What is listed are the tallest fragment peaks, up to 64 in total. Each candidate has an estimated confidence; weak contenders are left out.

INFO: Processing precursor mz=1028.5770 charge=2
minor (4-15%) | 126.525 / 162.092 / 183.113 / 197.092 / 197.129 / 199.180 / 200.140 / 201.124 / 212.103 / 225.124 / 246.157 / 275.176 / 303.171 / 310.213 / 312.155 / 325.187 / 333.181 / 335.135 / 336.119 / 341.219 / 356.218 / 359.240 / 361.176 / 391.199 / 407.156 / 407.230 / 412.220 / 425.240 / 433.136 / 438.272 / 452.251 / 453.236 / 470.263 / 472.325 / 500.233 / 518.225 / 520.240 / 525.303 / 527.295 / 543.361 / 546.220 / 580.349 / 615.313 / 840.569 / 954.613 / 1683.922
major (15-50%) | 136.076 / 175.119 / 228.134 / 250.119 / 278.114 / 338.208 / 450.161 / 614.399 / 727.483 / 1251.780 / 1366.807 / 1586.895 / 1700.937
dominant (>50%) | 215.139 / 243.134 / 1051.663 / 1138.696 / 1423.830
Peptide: ELINYGDISPNLIAALLAR, probability 99%
Molecular formula: C93H154N24O28
Calculated mass: 2055.1364 Da
Matched intensity: 85%
Cleavages seen: 17 of 18
Source protein: peptidoglycan glycosyltransferase (TDE_1741, Q73LX1)
Position in protein: 71-89
Species: Treponema denticola
Precursor neutral mass: 2055.139 Da
Residues the ladder does not order: E1-L2
Peak assignments:
  175.119 y1
  246.157 y2
  359.240 y3
  472.325 y4
  543.361 y5
  614.399 y6
  727.483 y7
  840.569 y8
  954.613 y9
  1051.663 y10
  1138.696 y11
  1251.780 y12
  1366.807 y13
  1423.830 y14
  1586.895 y15
  1700.937 y16
  243.134 b2
  356.218 b3
  470.263 b4
  1683.922 y16-NH3
  225.124 b2-H2O
  338.208 b3-H2O
  452.251 b4-H2O
  453.236 b4-NH3
  615.313 b5-H2O
  215.139 a2
  183.113 internal-IS-H2O
  200.140 internal-IN-CO
  201.124 internal-IS
  212.103 internal-PN
  228.134 internal-IN
  250.119 internal-NY-CO
  278.114 internal-NY
  325.187 internal-PNL
  335.135 internal-NYG
  336.119 internal-YGD
  341.219 internal-LIN
  391.199 internal-INY
  412.220 internal-ISPN
  438.272 internal-PNLI
  450.161 internal-NYGD
  580.349 internal-PNLIAA
  136.076 imm(Y)

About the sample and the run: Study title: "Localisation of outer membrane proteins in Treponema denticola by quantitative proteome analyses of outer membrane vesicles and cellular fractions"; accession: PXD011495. Origin (species): Treponema denticola ATCC 35405. Sample details: strain: ATCC 35405. Enzyme: trypsin. Mass spectrometer: Q Exactive. Fragmentation method: HCD.